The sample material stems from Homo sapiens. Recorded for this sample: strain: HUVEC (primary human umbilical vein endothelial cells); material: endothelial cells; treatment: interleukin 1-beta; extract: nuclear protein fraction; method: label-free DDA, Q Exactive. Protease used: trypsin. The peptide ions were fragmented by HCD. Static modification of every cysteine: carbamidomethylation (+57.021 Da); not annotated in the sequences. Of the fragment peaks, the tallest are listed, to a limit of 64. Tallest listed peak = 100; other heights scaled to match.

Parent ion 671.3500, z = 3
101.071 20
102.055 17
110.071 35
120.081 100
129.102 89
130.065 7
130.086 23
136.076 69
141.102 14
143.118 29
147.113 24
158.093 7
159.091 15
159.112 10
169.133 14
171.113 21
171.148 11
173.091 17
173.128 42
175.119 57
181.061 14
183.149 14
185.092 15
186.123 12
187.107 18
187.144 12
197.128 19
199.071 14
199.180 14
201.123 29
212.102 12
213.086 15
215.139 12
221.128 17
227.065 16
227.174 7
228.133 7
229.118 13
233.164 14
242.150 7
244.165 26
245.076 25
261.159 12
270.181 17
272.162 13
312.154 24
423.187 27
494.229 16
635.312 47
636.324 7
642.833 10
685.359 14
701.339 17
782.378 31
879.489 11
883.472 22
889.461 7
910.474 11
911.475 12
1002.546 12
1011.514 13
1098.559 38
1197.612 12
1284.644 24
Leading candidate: EDLTAVVSVSTKFPAYER
How sure: 99%
PTMs: none
Intensity explained: 38%
Cleavages seen: 9 of 17
From protein: Tight junction protein 2 (TJP2, Q9UDY2)
Protein positions: 704-721
Protein's organism: Homo sapiens
Measured neutral mass: 2011.028 Da
Residues whose order the peaks leave open: E1-D2, L3-V7, P14-E17
Peak labels: a1+ at 102.055 | Imm-F at 120.081 | Imm-Y at 136.076 | y1-NH3+ at 158.093 | y1+ at 175.119 | b2-H2O+ at 227.065 | b2+ at 245.076 | AVV internal at 270.181 | y5+ at 635.312 | y11++ at 642.833 | y6+ at 782.378 | y7+ at 910.474 | y7+ M+1 at 911.475 | y8+ at 1011.514 | y9+ at 1098.559 | y10+ at 1197.612 | y11+ at 1284.644